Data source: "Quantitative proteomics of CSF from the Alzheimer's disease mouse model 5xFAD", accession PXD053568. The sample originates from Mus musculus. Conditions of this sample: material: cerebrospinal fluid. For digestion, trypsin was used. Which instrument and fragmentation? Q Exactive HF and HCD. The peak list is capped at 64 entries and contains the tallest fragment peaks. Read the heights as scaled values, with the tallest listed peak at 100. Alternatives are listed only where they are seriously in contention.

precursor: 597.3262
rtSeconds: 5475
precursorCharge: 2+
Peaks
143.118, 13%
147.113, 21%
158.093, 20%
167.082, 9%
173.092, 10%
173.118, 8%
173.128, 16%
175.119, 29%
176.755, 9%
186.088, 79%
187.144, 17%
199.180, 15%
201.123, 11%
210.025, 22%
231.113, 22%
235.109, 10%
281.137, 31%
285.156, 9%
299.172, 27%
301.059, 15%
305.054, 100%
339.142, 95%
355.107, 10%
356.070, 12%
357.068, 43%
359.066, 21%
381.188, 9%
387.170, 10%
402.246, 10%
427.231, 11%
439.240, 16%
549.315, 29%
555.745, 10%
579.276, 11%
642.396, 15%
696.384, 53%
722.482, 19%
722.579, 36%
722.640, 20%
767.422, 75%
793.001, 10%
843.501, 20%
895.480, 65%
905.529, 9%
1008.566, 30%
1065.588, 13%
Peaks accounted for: 158.093: a2+, 175.119: y1+, 186.088: b2+, 299.172: b3+, 402.246: y3+, 427.231: b4+, 549.315: y4+, 696.384: y5+, 767.422: y6+, 895.480: y7+, 1008.566: y8+, 1065.588: y9+
Rank 1: [+57.0215]-AGLQAFFQVR
ID confidence: 85%
Modifications: carbamidomethylation on the N-terminus
Chemical formula: C55H84N16O14
Error: +2.1 ppm
Explained intensity: 39%
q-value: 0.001
Measured neutral mass: 1192.638 Da
Order not fixed by the main ion series: Q8-V9